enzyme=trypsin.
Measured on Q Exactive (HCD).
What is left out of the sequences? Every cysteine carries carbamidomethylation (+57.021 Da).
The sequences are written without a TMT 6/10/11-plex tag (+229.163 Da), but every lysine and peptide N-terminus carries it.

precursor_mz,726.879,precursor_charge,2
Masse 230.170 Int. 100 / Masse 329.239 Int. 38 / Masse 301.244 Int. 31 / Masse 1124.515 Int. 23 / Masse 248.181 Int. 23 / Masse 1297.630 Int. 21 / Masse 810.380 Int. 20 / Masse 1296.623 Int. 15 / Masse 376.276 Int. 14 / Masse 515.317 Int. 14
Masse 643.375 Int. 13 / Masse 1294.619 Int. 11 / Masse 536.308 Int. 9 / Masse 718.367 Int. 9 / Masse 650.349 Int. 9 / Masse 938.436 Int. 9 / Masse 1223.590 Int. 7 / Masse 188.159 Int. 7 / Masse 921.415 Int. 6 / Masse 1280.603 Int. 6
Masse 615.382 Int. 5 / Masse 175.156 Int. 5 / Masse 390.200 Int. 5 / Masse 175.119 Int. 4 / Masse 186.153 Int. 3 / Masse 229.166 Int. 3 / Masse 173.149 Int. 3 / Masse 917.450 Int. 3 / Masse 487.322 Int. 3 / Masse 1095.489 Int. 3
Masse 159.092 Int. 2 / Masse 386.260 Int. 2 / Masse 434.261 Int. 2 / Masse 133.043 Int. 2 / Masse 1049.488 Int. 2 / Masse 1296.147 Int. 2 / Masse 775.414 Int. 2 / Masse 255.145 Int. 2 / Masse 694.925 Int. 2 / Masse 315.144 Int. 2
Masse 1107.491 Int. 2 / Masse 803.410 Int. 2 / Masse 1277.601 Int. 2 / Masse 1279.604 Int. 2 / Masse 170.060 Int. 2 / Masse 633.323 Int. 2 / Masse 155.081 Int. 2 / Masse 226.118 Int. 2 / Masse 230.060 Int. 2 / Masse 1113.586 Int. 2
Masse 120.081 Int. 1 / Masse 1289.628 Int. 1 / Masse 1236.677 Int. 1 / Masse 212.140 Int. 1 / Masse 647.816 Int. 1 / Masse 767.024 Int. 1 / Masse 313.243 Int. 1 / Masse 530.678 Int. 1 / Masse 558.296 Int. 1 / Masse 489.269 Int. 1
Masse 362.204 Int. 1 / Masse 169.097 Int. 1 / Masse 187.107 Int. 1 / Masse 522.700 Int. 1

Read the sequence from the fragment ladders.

The neutral mass of the precursor (m/z 726.879, 2+) is 1451.743 Da.

y ions read from the C-terminal end; the starting point is water plus a proton (19.018):
y1 376.276: +357.258 = K(+229.16)
y2 536.308: +160.032 = C(+57.02)
y3 650.349: +114.041 = N
y4 810.380: +160.031 = C(+57.02)
y5 938.436: +128.056 = Q
y6 1124.515: +186.079 = W
Taking the last y ion from MH+ leaves 328.24 = V with the terminal +229.16

b series (read from the N-terminus; start 1.007, a proton):
b1 329.239: +328.232 = V with the terminal +229.16
b2 515.317: +186.078 = W
b3 643.375: +128.058 = Q
b4 803.410: +160.035 = C(+57.02)
b5 917.450: +114.040 = N
Remainder from the last b ion to MH+ minus water: 517.29 = perhaps C(+57.02) + K(+229.16) (order unknown)

The matching sequence is VWQCNCK, which has a calculated mass of 1451.742 Da.

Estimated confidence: 0.99
Fragment ions:
133.043 → imm. C(cam)
159.092 → imm. W
230.170 → intact tag
301.244 → a1
315.144 → WQ internal
329.239 → b1
376.276 → y1
487.322 → a2
515.317 → b2
536.308 → y2
615.382 → a3
633.323 → y3-NH3
643.375 → b3
650.349 → y3
718.367 → precursor-NH3 2+
775.414 → a4
803.410 → b4
810.380 → y4
917.450 → b5
921.415 → y5-NH3
938.436 → y5
1107.491 → y6-NH3
1124.515 → y6